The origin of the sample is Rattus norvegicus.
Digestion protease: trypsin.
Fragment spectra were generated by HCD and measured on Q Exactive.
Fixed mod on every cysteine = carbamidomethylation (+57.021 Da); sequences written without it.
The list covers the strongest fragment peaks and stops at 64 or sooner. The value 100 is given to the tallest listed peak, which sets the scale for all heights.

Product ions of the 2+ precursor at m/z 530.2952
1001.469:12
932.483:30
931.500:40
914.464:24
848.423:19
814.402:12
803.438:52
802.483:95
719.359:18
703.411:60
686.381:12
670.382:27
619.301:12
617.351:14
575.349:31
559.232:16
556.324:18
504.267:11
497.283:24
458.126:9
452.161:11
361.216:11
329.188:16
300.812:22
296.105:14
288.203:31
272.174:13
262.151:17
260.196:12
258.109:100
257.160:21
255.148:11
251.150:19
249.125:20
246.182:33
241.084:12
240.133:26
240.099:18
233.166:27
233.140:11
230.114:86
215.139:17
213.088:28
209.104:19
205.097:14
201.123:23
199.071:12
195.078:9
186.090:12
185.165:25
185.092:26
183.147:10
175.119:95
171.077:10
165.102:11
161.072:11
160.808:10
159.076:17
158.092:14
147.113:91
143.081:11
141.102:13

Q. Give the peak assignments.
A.
- 147.11: y1 +K
- 246.18: y2 +V
- 504.27: y4 +Q(+0.98)E
- 617.35: y5 +L
- 803.44: y6 +W
- 931.50: y7 +Q
- 257.16: b2 +KQ
- 556.32: b4 +WL
- 814.40: b6 +Q(+0.98)E
- 914.46: y7-NH3
- 240.13: b2-NH3

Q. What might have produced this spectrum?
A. KQWLQ(+0.98)EVK
Estimated confidence: 95%

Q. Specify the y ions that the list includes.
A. y1, y2, y4, y5, y6 and y7.

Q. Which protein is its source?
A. Aspartate aminotransferase, mitochondrial (Got2, P00507), residues 338 to 345 (shared; other genes: 2).

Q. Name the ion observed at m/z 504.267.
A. It is y4 at m/z 504.267: the last 4 residues (QEVK), charge 1+.

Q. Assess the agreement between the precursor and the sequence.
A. Theory gives m/z 530.2953; the error is then -0.2 ppm.